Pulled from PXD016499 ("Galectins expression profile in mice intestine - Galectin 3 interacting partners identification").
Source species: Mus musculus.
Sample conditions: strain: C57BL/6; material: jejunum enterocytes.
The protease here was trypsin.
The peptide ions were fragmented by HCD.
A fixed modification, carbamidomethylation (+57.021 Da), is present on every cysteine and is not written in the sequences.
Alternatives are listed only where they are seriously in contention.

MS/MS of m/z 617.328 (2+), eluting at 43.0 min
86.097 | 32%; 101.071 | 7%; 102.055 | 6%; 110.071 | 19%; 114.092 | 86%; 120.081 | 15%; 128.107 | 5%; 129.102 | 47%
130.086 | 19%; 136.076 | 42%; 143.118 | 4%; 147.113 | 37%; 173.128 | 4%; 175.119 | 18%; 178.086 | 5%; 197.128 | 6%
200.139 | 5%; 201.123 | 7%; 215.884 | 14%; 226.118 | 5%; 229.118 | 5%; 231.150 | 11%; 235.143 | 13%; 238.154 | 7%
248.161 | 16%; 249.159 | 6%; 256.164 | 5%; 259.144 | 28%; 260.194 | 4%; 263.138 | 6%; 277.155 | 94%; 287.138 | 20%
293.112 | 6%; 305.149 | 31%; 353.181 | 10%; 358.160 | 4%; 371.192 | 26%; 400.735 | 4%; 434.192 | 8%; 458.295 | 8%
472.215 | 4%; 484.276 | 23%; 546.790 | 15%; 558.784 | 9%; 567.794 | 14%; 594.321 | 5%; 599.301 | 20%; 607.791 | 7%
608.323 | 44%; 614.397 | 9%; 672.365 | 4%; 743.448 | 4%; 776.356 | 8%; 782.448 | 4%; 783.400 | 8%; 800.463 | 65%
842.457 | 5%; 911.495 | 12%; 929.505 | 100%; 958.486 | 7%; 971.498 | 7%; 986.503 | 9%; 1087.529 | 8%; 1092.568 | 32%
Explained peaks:
- immonium L/I, 86.097
- immonium E, 102.055
- a1, 114.092
- y1-H2O, 129.102
- y1-NH3, 130.086
- immonium Y, 136.076
- y1, 147.113
- y2, 248.161
- a2, 277.155
- b2-H2O, 287.138
- int YE, 293.112
- b2, 305.149
- y7²⁺, 400.735
- b3, 434.192
- y4, 458.295
- int EGER, 472.215
- y9²⁺, 546.790
- precursor-H2O²⁺, 608.323
- y5, 614.397
- y6, 743.448
- b6, 776.356
- y7-H2O, 782.448
- y7, 800.463
- y8-H2O, 911.495
- y8, 929.505
- b8, 986.503
- y9, 1092.568
Best candidate: [+42.0106]-VYEGERPLTK [highly likely]
Protein: Endoplasmic reticulum chaperone BiP (Hspa5, P20029)
Protein positions: 466-475
Protein's organism: Mus musculus
Measured neutral mass: 1232.641 Da